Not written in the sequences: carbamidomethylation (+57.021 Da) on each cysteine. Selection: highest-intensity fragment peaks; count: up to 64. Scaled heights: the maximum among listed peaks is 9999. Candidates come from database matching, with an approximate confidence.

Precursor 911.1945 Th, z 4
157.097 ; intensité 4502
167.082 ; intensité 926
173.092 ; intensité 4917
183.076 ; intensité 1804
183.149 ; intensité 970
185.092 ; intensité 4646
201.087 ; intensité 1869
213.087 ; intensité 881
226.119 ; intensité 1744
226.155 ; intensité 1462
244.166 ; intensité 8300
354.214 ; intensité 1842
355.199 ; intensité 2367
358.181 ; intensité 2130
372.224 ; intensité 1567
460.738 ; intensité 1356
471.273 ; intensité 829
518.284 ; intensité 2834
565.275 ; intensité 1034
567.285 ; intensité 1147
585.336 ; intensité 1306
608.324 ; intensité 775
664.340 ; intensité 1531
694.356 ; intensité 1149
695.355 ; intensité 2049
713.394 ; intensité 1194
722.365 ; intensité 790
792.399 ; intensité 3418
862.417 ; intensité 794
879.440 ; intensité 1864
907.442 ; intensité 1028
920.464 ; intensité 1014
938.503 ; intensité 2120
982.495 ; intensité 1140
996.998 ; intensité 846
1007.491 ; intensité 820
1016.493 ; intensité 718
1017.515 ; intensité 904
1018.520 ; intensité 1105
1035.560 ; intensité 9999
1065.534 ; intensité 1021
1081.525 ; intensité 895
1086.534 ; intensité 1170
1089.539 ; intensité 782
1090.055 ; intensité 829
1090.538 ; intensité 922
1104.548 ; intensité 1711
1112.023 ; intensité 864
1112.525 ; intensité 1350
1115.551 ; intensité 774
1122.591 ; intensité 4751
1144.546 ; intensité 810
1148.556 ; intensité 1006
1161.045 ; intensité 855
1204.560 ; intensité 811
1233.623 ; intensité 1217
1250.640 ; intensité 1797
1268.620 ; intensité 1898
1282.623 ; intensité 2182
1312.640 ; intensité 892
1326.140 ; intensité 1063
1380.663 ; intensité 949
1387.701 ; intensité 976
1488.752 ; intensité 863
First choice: unknown
Precursor neutral mass: 3640.749 Da

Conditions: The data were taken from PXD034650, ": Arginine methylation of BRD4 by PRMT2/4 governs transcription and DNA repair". Origin (species): Homo sapiens. Conditions of this sample: strain: HEK293T; material: Myc-BRD4 immunoprecipitate gel band; genotype: overexpression of Myc-BRD4. Proteins were subjected to digestion with trypsin. The measurements used Orbitrap Fusion Lumos as the mass spectrometer and HCD for fragmentation.